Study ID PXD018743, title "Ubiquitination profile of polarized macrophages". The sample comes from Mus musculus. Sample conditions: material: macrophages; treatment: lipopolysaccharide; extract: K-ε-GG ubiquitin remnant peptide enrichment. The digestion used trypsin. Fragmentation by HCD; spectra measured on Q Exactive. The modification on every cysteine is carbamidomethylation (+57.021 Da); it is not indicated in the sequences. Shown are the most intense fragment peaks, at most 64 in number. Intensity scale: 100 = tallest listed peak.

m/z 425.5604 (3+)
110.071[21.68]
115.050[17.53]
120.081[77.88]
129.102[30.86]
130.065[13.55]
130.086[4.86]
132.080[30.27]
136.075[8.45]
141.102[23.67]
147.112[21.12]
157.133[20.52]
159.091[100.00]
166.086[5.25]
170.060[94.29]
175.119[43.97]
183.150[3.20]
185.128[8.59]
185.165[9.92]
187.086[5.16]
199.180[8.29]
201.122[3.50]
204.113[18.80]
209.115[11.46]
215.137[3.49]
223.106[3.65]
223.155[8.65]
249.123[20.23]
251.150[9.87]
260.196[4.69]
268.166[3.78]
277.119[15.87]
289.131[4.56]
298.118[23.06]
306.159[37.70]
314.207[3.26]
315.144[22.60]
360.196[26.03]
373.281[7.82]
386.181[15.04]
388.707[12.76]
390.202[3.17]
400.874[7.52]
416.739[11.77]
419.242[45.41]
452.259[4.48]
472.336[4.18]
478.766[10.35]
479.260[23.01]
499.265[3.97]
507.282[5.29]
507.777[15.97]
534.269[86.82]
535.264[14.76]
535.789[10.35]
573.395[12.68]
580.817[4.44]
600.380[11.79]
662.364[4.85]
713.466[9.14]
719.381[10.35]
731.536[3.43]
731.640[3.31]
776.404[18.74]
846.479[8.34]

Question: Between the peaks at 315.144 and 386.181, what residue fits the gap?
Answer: The peaks are 71.037 apart, matching alanine (A) with residue mass 71.037.

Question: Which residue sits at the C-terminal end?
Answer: Arginine [R].

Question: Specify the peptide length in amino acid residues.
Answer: The peptide is 9 residues long.

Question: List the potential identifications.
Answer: WQAIK[+114.0429]DLMR 99%

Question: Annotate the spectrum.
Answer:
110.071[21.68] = none
115.050[17.53] = none
120.081[77.88] = none
129.102[30.86] = none
130.065[13.55] = none
130.086[4.86] = none
132.080[30.27] = none
136.075[8.45] = none
141.102[23.67] = none
147.112[21.12] = none
157.133[20.52] = none
159.091[100.00] = Imm-W
166.086[5.25] = none
170.060[94.29] = none
175.119[43.97] = y1
183.150[3.20] = none
185.128[8.59] = none
185.165[9.92] = none
187.086[5.16] = none
199.180[8.29] = none
201.122[3.50] = none
204.113[18.80] = none
209.115[11.46] = none
215.137[3.49] = none
223.106[3.65] = none
223.155[8.65] = none
249.123[20.23] = none
251.150[9.87] = none
260.196[4.69] = none
268.166[3.78] = none
277.119[15.87] = none
289.131[4.56] = y2-NH3
298.118[23.06] = b2-NH3
306.159[37.70] = y2
314.207[3.26] = none
315.144[22.60] = b2
360.196[26.03] = none
373.281[7.82] = none
386.181[15.04] = b3
388.707[12.76] = y5²⁺
390.202[3.17] = none
400.874[7.52] = none
416.739[11.77] = none
419.242[45.41] = y3
452.259[4.48] = none
472.336[4.18] = none
478.766[10.35] = none
479.260[23.01] = none
499.265[3.97] = b4
507.282[5.29] = none
507.777[15.97] = none
534.269[86.82] = y4
535.264[14.76] = none
535.789[10.35] = y8-H2O²⁺
573.395[12.68] = none
580.817[4.44] = none
600.380[11.79] = none
662.364[4.85] = none
713.466[9.14] = none
719.381[10.35] = none
731.536[3.43] = none
731.640[3.31] = none
776.404[18.74] = y5
846.479[8.34] = none

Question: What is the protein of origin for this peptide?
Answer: Myelin expression factor 2 (Myef2, Q8C854), residues 104 to 112.